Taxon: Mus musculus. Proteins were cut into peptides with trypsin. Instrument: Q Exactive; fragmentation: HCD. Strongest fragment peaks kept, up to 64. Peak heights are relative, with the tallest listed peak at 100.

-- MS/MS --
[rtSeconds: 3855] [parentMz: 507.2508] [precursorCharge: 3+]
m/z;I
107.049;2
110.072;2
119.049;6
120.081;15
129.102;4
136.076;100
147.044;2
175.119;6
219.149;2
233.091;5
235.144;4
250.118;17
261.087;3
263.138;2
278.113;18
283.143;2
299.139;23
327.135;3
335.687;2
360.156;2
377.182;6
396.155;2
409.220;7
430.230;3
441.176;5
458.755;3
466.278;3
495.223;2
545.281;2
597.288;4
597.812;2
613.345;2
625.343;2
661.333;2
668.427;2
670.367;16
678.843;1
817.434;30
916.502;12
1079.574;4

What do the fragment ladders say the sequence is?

The 3+ precursor ion, m/z 507.2508, has neutral mass 1518.731 Da.

y series, read from the C-terminus, beginning at water plus a proton (19.018):
y1 175.119: +156.101 = R
y3 466.278: +291.159 = possibly K + Y (order not shown)
y4 613.345: +147.067 = F
y5 670.367: +57.022 = G
y6 817.434: +147.067 = F
y7 916.502: +99.068 = V
y8 1079.574: +163.072 = Y
From the final y ion to the full peptide (MH+): 440.16 = an unresolved gap

Take a proton (1.007) as the start and read the b series from the N-terminus:
b2 327.135: +326.128 = a mass that would fit Y + Y
b3 441.176: +114.041 = N

Sequence with mass gaps: <gap 326.128>NYVFGF<gap 291.159>R.

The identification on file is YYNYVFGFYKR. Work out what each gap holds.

Gap 326.128 -> YY (326.127)
Gap 291.159 -> YK (291.158)
The whole peptide comes to 1518.730 Da, against 1518.731 measured.

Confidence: secure, 99%
Annotation: imm. Y = 136.076, y6 = 817.434, a2 = 299.139, YN internal = 278.113, YN-CO internal = 250.118, y5 = 670.367, imm. F = 120.081, y7 = 916.502, y6++ = 409.220, y1 = 175.119, NYV internal = 377.182, b3 = 441.176, YV-CO internal = 235.144, y8 = 1079.574, y3 = 466.278, y7++ = 458.755, b2 = 327.135, y4 = 613.345, y5++ = 335.687, YV internal = 263.138, y10++ = 678.843